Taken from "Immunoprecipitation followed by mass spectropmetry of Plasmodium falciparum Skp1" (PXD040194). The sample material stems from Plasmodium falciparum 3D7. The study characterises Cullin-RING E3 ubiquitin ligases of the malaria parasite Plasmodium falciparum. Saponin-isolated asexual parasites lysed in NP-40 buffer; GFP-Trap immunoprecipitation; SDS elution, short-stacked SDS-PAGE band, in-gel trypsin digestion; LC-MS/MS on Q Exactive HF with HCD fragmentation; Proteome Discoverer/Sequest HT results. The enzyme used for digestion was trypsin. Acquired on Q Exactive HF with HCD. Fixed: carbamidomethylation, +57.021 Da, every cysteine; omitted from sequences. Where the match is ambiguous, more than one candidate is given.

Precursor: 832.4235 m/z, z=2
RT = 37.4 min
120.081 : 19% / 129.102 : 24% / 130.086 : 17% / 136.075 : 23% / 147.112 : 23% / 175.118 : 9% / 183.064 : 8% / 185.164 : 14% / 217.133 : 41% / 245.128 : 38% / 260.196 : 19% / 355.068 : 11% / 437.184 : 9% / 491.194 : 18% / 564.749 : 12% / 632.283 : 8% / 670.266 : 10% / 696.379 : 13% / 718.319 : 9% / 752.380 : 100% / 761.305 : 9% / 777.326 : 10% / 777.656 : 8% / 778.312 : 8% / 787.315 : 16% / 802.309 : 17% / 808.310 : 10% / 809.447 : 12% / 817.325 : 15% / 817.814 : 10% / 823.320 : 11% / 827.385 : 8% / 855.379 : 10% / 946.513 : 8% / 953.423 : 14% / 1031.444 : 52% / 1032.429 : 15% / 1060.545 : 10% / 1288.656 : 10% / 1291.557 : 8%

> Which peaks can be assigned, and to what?
147.112: y1; 260.196: y2; 696.379: y5; 809.447: y6; 946.513: y7; 1060.545: y8; 1288.656: y10; 245.128: b2; 491.194: b4; 718.319: b6; 855.379: b7; 564.749: b9^2; 1291.557: b10; 129.102: y1-18; 130.086: y1-17; 217.133: a2; 827.385: a7; 437.184: internal LCY; 120.081: imm(F); 136.075: imm(Y)

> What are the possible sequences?
PFMDLNHLCYLLK
Estimated probability: 99%

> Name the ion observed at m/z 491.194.
That peak, m/z 491.194, is b4: the first 4 residues (PFMD), charge 1+.

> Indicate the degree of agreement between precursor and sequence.
+3.7 ppm, based on a calculated m/z of 832.4204.

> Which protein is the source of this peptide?
Glyceraldehyde-3-phosphate dehydrogenase (PF3D7_1462800, Q8IKK7), residues 36 to 48.

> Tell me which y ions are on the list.
y1, y2, y5, y6, y7, y8 and y10.